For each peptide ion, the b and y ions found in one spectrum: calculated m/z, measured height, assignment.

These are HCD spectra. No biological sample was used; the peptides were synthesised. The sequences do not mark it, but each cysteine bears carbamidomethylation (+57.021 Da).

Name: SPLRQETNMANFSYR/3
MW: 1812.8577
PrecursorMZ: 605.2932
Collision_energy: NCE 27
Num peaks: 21
175.119 9 y1
185.092 5 b2
338.182 4 y2
356.193 3 b6++
406.717 4 b7++
425.214 25 y3
444.705 4 y7++
463.738 47 b8++
529.258 25 b9++
572.283 41 y4
686.326 100 y5
695.333 4 b12++
711.378 10 b6
757.363 74 y6
758.852 10 y12++
812.426 13 b7
815.394 14 y13++
888.403 22 y7
926.469 44 b8
1002.446 14 y8
1057.510 5 b9

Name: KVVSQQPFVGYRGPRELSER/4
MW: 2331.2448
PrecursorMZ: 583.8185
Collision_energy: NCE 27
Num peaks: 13
175.119 6 y1
228.171 6 b2
327.239 2 b3
504.278 1 y4
542.330 1 b5
554.962 8 y14+++
597.648 4 y15+++
640.334 7 y16+++
669.345 33 y17+++
702.368 100 y18+++
720.052 2 b19+++
735.391 55 y19+++
831.939 4 y14++

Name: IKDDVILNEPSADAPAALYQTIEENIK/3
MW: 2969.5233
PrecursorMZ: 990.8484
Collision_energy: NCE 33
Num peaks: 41
147.113 20 y1
242.186 8 b2
260.197 12 y2
357.213 11 b3
374.240 35 y3
472.240 16 b4
487.761 2 y8++
503.282 50 y4
571.309 47 b5
632.325 63 y5
684.393 52 b6
705.859 7 b13++
741.378 11 b14++
745.398 77 y13++
745.409 77 y6
780.917 4 y14++
789.904 5 b15++
797.477 26 b7
825.423 8 b16++
838.430 3 y15++
846.457 85 y7
860.941 8 b17++
911.520 16 b8
965.991 6 y18++
974.515 57 y8
1040.562 36 b9
1137.579 100 y9
1224.647 4 b11
1250.663 45 y10
1295.684 4 b12
1321.700 29 y11
1392.737 17 y12
1410.711 13 b13
1412.716 3 b26++
1481.748 32 b14
1489.790 53 y13
1560.827 5 y14
1675.854 4 y15
1720.875 3 b17
1833.923 3 y17
1833.959 3 b18

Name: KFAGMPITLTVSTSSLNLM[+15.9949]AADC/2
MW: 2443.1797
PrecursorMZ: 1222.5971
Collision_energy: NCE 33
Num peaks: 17
179.048 97 y1
276.171 9 b2
294.075 100 y2
347.208 16 b3
365.113 23 y3
404.229 8 b4
436.150 19 y4
535.270 91 b5
580.331 6 b11++
583.185 21 y5
696.269 7 y6
745.407 39 b7
846.454 21 b8
931.508 14 b18++
959.538 28 b9
1060.586 17 b10
1159.654 15 b11

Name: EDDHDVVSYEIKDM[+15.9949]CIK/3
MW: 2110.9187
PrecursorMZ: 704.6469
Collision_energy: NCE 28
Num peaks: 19
147.113 68 y1
260.197 19 y2
405.696 36 y6++
462.238 85 y7++
526.759 26 y8++
567.263 29 y4
608.291 24 y9++
612.190 24 b5
682.290 95 y5
701.341 54 y11++
711.258 37 b6
750.875 44 y12++
808.389 70 y13++
810.385 100 y6
876.918 36 y14++
897.358 63 b8
923.469 50 y7
1189.464 51 b10
1302.548 28 b11

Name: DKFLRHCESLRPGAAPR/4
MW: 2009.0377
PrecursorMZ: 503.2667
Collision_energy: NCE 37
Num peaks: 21
175.119 19 y1
244.129 21 b2
272.172 4 y2
284.664 5 y6++
343.209 4 y3
391.198 3 b3
399.224 2 b6++
414.246 2 y4
419.256 2 y8++
450.895 6 y12+++
462.772 13 y9++
471.267 8 y5
481.582 5 b11+++
502.928 8 y13+++
527.294 7 y10++
540.623 33 y14+++
568.320 21 y6
589.646 100 y15+++
607.309 14 y11++
632.344 3 y16+++
675.838 14 y12++

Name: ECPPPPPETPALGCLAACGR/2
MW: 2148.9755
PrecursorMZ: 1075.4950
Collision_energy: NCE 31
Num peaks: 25
175.119 1 y1
232.140 1 y2
290.081 12 b2
387.133 4 b3
392.171 1 y3
463.208 1 y4
484.186 7 b4
534.245 3 y5
573.281 1 y11++
581.239 1 b5
647.329 1 y6
736.853 7 y14++
785.379 57 y15++
833.906 100 y16++
864.381 5 y8
882.432 51 y17++
930.958 46 y18++
977.466 3 y9
1145.555 16 y11
1246.603 6 y12
1375.646 1 y13
1472.698 10 y14
1569.751 14 y15
1666.804 14 y16
1763.857 3 y17

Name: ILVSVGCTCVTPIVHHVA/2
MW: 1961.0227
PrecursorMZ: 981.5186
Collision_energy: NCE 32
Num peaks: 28
227.175 100 b2
326.182 22 y3
326.244 17 b3
413.276 21 b4
463.241 41 y4
512.344 2 b5
562.310 19 y5
617.324 3 y11++
697.339 7 y12++
725.850 12 y13++
729.396 2 b7
772.446 61 y7
775.384 9 y14++
818.900 10 y15++
868.435 6 y16++
873.494 41 y8
924.977 2 y17++
972.562 14 y9
990.475 3 b9
1089.543 9 b10
1132.593 25 y10
1190.591 5 b11
1233.641 25 y11
1393.672 19 y12
1450.693 82 y13
1549.761 16 y14
1636.793 28 y15
1735.862 8 y16

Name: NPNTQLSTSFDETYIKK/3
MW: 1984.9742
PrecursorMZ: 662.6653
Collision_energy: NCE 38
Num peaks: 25
147.113 36 y1
212.103 73 b2
275.208 100 y2
326.146 16 b3
326.705 2 y5++
388.292 45 y3
391.226 2 y6++
427.194 25 b4
448.740 7 y7++
522.274 13 y8++
551.355 37 y4
555.252 43 b5
565.790 10 y9++
616.314 3 y10++
652.403 47 y5
659.830 9 y11++
668.336 24 b6
755.368 5 b7
781.445 50 y6
896.472 84 y7
1043.541 39 y8
1130.573 38 y9
1231.620 16 y10
1318.652 17 y11
1431.737 6 y12

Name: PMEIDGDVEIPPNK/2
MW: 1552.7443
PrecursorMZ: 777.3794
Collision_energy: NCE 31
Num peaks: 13
147.113 14 y1
229.101 21 b2
358.143 34 b3
358.208 12 y3
455.261 100 y4
471.227 7 b4
586.254 6 b5
758.303 5 b7
796.456 5 y7
857.371 4 b8
1083.532 13 y10
1099.498 5 b10
1196.616 5 y11

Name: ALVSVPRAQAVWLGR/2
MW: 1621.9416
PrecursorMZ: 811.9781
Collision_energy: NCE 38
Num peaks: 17
175.119 100 y1
185.128 100 b2
232.140 20 y2
284.197 33 b3
371.229 40 b4
531.304 15 y4
577.333 43 y10++
701.409 9 y6
719.917 9 y13++
723.451 10 b7
829.468 10 y7
900.505 27 y8
922.547 8 b9
993.584 17 b10
1092.652 48 b11
1278.732 21 b12
1448.837 18 b14

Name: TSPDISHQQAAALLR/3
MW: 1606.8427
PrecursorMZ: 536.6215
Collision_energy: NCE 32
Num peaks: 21
175.119 14 y1
189.087 27 b2
288.203 5 y2
401.287 8 y3
435.761 2 y8++
472.324 17 y4
504.291 20 y9++
514.251 1 b5
533.252 1 b10++
543.361 24 y5
547.807 26 y10++
604.349 29 y11++
614.398 28 y6
661.862 54 y12++
710.389 100 y13++
742.457 27 y7
753.905 4 y14++
870.516 23 y8
1007.574 8 y9
1094.607 8 y10
1207.691 1 y11